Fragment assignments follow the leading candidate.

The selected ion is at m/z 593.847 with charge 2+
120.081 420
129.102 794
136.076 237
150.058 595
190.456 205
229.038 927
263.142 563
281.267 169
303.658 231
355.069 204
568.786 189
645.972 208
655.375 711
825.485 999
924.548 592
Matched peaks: 150.058 y1 | 263.142 y2 | 655.375 b7 | 825.485 b9 | 924.548 b10
Hits:
  KADGLAVIGVLM (good, 90%)
Elemental formula: C53H95N13O15S | Calculated mass: 1185.6791 Da | Cleavages seen: 4 of 11 | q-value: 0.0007 | Protein match: Carbonic anhydrase 1 (CA1, P00915) | Taxon: Homo sapiens

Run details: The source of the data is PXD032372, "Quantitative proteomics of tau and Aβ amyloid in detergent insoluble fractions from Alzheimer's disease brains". The sample was taken from Homo sapiens. Sample details: material: frontal cortex; clinical group: Alzheimer's disease. The peptides result from digestion with Lys-N. The instrument in this experiment was Orbitrap Eclipse; ions were fragmented by HCD.